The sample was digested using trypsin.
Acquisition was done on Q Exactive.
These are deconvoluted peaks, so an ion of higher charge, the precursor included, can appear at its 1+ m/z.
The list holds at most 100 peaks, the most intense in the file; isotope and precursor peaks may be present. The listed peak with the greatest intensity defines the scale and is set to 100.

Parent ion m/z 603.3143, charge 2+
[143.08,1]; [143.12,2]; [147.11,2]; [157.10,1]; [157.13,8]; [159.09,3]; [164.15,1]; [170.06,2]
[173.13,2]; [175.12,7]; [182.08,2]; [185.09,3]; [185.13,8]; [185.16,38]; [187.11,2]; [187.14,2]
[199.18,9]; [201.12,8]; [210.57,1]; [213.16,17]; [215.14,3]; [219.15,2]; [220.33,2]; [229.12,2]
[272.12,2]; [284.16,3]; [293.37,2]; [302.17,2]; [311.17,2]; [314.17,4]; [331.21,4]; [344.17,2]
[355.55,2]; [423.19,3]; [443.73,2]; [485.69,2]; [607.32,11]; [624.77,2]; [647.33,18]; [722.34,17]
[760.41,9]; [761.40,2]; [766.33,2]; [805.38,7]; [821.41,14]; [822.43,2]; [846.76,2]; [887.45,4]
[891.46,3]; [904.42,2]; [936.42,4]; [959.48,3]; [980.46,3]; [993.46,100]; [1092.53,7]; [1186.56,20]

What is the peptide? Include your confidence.
LVGDVDFEGVR
Match confidence: confident

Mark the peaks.
175.12 [y(1) +R] | 331.21 [y(3) +GV] | 607.32 [y(5) +FE] | 722.34 [y(6) +D] | 821.41 [y(7) +V] | 993.46 [y(9) +GD] | 1092.53 [y(10) +V] | 213.16 [b(2) +LV] | 185.16 [a(2)] | 157.10 [internal VG] | 272.12 [internal VGD]

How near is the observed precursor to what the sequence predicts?
Error in ppm: +4.3 (calculated m/z 603.3117).